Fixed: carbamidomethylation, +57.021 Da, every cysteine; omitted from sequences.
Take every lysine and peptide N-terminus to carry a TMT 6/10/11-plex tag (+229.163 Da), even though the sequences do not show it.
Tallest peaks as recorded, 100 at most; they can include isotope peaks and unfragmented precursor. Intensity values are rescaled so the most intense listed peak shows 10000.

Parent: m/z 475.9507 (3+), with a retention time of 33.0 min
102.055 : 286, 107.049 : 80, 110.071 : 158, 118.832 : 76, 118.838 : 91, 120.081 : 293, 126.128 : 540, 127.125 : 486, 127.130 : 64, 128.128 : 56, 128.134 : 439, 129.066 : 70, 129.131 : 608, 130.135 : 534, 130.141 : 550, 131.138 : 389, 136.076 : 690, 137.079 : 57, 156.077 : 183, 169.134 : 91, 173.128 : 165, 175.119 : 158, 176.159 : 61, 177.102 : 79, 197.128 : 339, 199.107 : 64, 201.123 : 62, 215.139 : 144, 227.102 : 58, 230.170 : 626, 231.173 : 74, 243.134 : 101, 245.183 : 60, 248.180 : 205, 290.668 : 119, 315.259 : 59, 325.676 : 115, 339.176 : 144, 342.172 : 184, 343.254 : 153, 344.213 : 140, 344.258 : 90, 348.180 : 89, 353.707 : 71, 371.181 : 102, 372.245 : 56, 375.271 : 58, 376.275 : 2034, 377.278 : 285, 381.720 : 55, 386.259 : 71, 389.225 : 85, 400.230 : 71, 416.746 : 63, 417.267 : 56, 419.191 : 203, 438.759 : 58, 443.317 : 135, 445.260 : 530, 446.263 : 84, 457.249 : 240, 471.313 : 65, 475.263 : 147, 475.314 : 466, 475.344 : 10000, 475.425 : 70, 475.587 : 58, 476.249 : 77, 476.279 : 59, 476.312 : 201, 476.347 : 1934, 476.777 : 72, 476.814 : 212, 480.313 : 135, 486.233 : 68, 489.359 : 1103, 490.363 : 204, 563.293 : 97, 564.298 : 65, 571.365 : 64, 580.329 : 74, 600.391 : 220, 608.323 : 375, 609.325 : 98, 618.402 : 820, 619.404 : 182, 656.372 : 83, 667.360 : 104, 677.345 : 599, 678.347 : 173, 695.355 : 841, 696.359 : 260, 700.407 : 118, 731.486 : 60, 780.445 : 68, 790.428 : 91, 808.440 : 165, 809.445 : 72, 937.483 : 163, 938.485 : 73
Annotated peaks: 376.28 = y1; 489.36 = y2; 245.18 = y2^2; 618.40 = y3; 731.49 = y4; 344.21 = b1; 445.26 = b2; 608.32 = b3; 695.36 = b4; 808.44 = b5; 937.48 = b6; 600.39 = y3-18; 677.35 = b4-18; 790.43 = b5-18; 417.27 = a2; 580.33 = a3; 667.36 = a4; 780.45 = a5; 173.13 = internal SI-28; 201.12 = internal SI; 215.14 = internal IE-28; 243.13 = internal IE; 102.06 = imm. E; 136.08 = imm. Y; 230.17 = whole tag; 126.13 = tag reporter; 127.13 = tag reporter; 127.13 = tag reporter; 128.13 = tag reporter; 128.13 = tag reporter; 129.13 = tag reporter; 130.14 = tag reporter; 130.14 = tag reporter; 131.14 = tag reporter; 137.08 = imm. Y 13C; 231.17 = whole tag 13C; 377.28 = y1 13C; 446.26 = b2 13C; 490.36 = y2 13C; 609.33 = b3 13C; 619.40 = y3 13C; 678.35 = b4-18 13C; 696.36 = b4 13C; 809.45 = b5 13C; 938.49 = b6 13C
Best match: NTYSIEIK, probability 99%
PTMs: only the fixed ones; Formula: C59[13C]8H110N12[15N]2O19; Precursor mass error: +1.5 ppm; Intensity explained: 45%; Residues the ladder does not order: none

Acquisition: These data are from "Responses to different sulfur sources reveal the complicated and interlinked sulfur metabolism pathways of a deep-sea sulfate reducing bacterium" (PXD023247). The sample originates from Oceanidesulfovibrio marinus. Recorded for this sample: run type: fraction series; strain: CS1; material: cells. The digesting enzyme was trypsin. MS/MS on Q Exactive Plus, fragmentation by HCD.